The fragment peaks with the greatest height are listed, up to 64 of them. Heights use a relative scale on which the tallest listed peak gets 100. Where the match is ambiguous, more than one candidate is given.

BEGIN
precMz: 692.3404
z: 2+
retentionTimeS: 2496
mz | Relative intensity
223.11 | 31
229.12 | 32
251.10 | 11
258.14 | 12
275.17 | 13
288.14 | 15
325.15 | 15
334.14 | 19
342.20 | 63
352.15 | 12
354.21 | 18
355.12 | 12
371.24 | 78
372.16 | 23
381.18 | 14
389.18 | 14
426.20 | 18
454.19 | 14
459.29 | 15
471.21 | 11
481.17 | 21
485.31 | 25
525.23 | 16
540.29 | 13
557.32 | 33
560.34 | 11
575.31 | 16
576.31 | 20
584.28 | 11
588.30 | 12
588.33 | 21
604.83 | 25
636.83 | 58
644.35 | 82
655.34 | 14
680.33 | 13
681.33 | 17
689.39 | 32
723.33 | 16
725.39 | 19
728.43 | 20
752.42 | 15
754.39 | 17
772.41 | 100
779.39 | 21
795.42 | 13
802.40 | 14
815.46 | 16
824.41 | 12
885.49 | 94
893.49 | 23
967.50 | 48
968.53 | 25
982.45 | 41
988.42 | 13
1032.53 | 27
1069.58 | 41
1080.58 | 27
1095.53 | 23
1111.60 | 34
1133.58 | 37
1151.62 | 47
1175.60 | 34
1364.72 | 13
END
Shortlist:
* SYTM[Oxidation]LQSWPVR, firm, 99%
Calculated mass: 1382.6653 Da
Precursor error: +0.7 ppm
Explained intensity: 38%
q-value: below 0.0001
Measured neutral mass: 1382.666 Da
Fragment annotation: 772.41 y6, 885.49 y7, 644.35 y5, 371.24 y3, 1069.58 y9-CH4SO, 1133.58 y9, 557.32 y4, 223.11 a2, 1032.53 y8, 968.53 y8-CH4SO, 481.17 b4-H2O, 334.14 b3-H2O, 354.21 y3-NH3, 540.29 y4-NH3, 352.15 b3, 251.10 b2

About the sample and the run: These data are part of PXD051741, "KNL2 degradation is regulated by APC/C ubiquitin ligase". In terms of species, the sample is from Arabidopsis thaliana. Recorded for this sample: extract: IgG bead affinity purification, in-gel tryptic digest. Proteins were proteolysed with trypsin. The experiment used maXis as its mass spectrometer.